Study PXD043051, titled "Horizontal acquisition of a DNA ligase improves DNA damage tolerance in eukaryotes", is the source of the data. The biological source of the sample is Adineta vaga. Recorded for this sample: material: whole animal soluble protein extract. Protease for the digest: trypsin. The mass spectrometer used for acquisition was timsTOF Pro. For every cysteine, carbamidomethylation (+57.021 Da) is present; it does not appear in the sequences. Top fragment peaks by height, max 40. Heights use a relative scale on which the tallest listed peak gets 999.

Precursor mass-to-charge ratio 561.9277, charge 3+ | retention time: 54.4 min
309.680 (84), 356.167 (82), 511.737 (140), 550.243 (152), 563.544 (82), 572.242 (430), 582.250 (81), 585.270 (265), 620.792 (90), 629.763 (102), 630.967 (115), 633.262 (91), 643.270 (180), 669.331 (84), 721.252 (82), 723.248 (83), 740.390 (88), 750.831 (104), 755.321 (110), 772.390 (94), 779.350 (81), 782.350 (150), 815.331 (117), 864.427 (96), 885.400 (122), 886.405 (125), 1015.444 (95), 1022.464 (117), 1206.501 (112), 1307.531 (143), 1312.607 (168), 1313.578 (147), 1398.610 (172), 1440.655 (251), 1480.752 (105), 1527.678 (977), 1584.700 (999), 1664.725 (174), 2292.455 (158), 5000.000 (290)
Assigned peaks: y8^2+ (511.74), y9^2+ (585.27), y10^2+ (620.79), y7 (885.40), y7 M+1 (886.41), y8 (1022.46), y12 (1440.66), y13 (1527.68), y14 (1584.70)
First choice: VGSEAAFHDISEYMK 0.99
Modified residues: none | Precursor mass error: +0.1 ppm | Intensity explained: 43% | Cleavages seen: 7 of 14 | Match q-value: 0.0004 | Measured neutral mass: 1682.761 Da | Stretches of unproven order: E4-A5, D9-K15